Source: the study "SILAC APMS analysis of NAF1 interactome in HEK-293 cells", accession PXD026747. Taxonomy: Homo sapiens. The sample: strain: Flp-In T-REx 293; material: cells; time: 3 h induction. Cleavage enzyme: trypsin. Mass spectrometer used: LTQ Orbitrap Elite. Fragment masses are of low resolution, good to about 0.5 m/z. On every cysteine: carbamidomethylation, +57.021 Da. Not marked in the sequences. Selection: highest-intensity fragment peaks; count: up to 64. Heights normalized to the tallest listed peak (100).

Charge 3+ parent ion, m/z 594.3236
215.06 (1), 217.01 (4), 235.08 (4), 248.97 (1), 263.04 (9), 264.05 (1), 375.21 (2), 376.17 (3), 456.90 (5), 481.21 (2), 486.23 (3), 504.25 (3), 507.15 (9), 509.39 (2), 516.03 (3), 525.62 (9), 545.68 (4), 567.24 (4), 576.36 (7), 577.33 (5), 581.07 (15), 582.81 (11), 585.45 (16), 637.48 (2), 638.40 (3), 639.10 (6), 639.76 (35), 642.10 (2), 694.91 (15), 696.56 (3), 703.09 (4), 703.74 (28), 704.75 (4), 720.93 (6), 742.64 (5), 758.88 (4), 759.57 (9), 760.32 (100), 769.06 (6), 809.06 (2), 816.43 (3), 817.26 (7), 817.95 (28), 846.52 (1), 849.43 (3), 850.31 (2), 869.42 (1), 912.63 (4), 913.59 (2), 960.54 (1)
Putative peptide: FDLQVEHPYQFLLK[Label:2H(4)] (confident, 99%)
Modified residues: a SILAC label on K14
Formula: C86H121[2H]4N19O22
Calculated monoisotopic mass: 1779.9498 Da
Explained intensity: 62%
Cleavages seen: 6 of 13
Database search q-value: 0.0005
Protein match: Cyclin-K (CCNK, O75909)
Neutral mass: 1779.949 Da
Order taken from the database: F1-D2, V5-E6, P8-L12, L13-K14
Fragment assignments:
215.06 1 none
217.01 4 none
235.08 4 a2
248.97 1 none
263.04 9 b2
264.05 1 none
375.21 2 none
376.17 3 b3
456.90 5 y7(2+)
481.21 2 none
486.23 3 b4-H2O
504.25 3 b4
507.15 9 y12(3+)
509.39 2 none
516.03 3 none
525.62 9 y8(2+)
545.68 4 none
567.24 4 none
576.36 7 none
577.33 5 none
581.07 15 y9-H2O(2+)
582.81 11 none
585.45 16 b5-H2O
637.48 2 none
638.40 3 none
639.10 6 none
639.76 35 y10(2+)
642.10 2 none
694.91 15 none
696.56 3 none
703.09 4 none
703.74 28 y11(2+)
704.75 4 none
720.93 6 none
742.64 5 none
758.88 4 none
759.57 9 b12(2+)
760.32 100 y12(2+)
769.06 6 none
809.06 2 none
816.43 3 none
817.26 7 none
817.95 28 none
846.52 1 none
849.43 3 none
850.31 2 none
869.42 1 b7
912.63 4 y7
913.59 2 y7 M+1
960.54 1 none